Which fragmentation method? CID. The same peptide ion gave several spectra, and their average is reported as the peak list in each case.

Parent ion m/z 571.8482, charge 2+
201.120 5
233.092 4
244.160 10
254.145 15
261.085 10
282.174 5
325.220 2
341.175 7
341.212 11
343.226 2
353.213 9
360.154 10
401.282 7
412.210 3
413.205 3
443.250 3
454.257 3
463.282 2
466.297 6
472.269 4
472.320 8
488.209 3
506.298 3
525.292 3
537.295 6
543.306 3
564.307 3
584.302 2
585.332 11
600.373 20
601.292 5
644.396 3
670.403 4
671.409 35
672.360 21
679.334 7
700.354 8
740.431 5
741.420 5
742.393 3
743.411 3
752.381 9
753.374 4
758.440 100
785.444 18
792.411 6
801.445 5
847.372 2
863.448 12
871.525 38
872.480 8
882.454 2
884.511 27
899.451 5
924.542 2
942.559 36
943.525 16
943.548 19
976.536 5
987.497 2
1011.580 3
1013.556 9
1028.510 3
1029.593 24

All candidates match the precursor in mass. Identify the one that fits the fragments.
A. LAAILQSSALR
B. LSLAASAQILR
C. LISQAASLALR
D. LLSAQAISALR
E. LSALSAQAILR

Candidate E.

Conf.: confident, 99%
Annotation: 401.282 -> y3; 472.320 -> y4; 600.373 -> y5; 671.409 -> y6; 758.440 -> y7; 871.525 -> y8; 942.559 -> y9; 1029.593 -> y10; 201.120 -> b2; 472.269 -> b5; 543.306 -> b6; 742.393 -> b8; 740.431 -> y7-H2O; 741.420 -> y7-NH3; 924.542 -> y9-H2O; 1011.580 -> y10-H2O; 506.298 -> y10-H2O++; 254.145 -> b3-H2O; 454.257 -> b5-H2O; 525.292 -> b6-H2O; 244.160 -> a3; 943.548 -> y9 M+1